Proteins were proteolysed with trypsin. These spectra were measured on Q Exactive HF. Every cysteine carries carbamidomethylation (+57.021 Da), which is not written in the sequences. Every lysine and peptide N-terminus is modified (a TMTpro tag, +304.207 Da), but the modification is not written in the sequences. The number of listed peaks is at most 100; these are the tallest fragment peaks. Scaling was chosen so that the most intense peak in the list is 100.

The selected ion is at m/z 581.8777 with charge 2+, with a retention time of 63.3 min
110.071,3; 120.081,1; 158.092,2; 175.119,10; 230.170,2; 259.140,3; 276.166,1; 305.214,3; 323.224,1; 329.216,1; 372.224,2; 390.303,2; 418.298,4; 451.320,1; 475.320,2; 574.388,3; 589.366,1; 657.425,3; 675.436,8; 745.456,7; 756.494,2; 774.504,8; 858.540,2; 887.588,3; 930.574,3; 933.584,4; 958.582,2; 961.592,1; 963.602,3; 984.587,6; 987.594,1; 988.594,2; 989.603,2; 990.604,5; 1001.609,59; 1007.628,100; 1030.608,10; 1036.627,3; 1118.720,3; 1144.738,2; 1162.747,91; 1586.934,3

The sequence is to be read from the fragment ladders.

The precursor appears at m/z 581.8777 with charge 2+; its neutral mass is 1161.741 Da.

Stepping through the y ions from the C-terminus, beginning from water plus a proton (19.018):
y1 175.119: +156.101 = R
y2 276.166: +101.047 = T
y(n) 589.366: +313.200 = a gap that this step does not resolve
y(n) 745.456: +156.090 = a gap that fits R, or G + V (order open)
Delta (MH+ - last y): 417.29 = L/I with the terminal +304.21

For the b series, read from the N-terminus and start from a proton (1.007):
b1 418.298: +417.291 = L/I with the terminal +304.21
b2 475.320: +57.022 = G
b3 574.388: +99.068 = V
b4 675.436: +101.048 = T
b5 774.504: +99.068 = V
b6 887.588: +113.084 = L/I
From the last b ion to the whole peptide (MH+ - H2O): 257.15 = a gap that fits R + T (order open)

Calculated mass 1161.741 Da; matched peptide LGVTVLTR. The steps do not tell L from I, so the letters chosen there are not shown by the ladders.

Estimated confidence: 99%
Fragment matches: 175.119 (y1); 276.166 (y2); 589.366 (y5); 745.456 (y7); 418.298 (b1); 475.320 (b2); 574.388 (b3); 675.436 (b4); 774.504 (b5); 887.588 (b6); 158.092 (y1-NH3); 259.140 (y2-NH3); 372.224 (y3-NH3); 657.425 (b4-H2O); 756.494 (b5-H2O); 390.303 (a1); 1162.747 (prec); 305.214 (whole tag)